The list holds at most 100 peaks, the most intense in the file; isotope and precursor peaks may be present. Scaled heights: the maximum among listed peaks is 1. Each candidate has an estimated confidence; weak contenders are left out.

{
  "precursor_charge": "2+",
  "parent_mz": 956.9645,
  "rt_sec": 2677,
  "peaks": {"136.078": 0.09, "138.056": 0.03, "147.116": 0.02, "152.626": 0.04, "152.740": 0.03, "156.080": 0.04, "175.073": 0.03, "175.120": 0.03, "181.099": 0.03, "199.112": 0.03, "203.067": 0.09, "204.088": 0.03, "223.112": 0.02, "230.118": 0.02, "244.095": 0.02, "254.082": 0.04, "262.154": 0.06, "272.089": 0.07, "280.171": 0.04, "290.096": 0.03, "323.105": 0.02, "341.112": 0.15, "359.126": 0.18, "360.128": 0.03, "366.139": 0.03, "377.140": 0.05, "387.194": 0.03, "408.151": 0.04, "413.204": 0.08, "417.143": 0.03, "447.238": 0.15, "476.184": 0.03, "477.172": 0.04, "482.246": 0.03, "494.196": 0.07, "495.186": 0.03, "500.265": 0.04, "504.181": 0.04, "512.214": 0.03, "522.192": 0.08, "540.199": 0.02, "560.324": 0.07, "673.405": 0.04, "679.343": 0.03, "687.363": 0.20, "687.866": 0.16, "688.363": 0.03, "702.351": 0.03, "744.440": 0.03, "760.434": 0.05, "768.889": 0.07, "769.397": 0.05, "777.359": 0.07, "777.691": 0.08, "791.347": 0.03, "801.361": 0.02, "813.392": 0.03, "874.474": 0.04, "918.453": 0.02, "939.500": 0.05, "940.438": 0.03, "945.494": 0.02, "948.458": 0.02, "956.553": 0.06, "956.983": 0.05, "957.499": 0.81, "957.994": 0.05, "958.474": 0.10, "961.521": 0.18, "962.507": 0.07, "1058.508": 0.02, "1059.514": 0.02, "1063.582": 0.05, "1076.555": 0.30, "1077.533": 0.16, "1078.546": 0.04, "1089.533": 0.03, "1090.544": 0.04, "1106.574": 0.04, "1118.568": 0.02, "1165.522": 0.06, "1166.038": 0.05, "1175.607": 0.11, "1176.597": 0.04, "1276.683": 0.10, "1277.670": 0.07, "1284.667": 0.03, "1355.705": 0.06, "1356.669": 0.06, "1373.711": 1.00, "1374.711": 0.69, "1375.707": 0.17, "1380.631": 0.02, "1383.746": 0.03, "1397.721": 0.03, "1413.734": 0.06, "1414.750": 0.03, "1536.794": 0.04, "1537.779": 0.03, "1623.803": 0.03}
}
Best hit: DSSSYPTVDSNSLLGQSR
Reliability: confident, 99%
Close rivals: -
Formula: C78H125N23O33
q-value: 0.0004
Protein match: Serine/arginine repetitive matrix protein 2 (SRRM2, Q9UQ35)
Location: 1141-1158
Taxon: Homo sapiens
Observed mass: 1911.914 Da
Cleavage: one end was not made by the enzyme
Order not shown by the fragments: D1-S2, P6-T7, G15-Q16
Peak identities:
136.078 → immonium Y
175.073 → a2
175.120 → y1
203.067 → b2
262.154 → y2
272.089 → b3-H2O
290.096 → b3
359.126 → b4-H2O
360.128 → b4-H2O M+1
377.140 → b4
413.204 → int(PTVD)
447.238 → y4
522.192 → b5-H2O
540.199 → b5
560.324 → y5
673.405 → y6
687.363 → y13²⁺
687.866 → y13²⁺ M+1
688.363 → y13²⁺ M+2
760.434 → y7
768.889 → y14²⁺
769.397 → y14²⁺ M+1
874.474 → y8
948.458 → p-NH3²⁺
961.521 → y9
1058.508 → y10-H2O
1059.514 → y10-H2O M+1
1076.555 → y10
1175.607 → y11
1355.705 → y13-H2O
1356.669 → y13-NH3
1373.711 → y13
1374.711 → y13 M+1
1375.707 → y13 M+2
1536.794 → y14
1623.803 → y15

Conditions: The sample comes from Homo sapiens. Conditions of this sample: strain: HK-2; material: cells; treatment: sodium oxalate. Digestion: trypsin. The peptide ions were fragmented by HCD; the mass spectrometer was Q Exactive.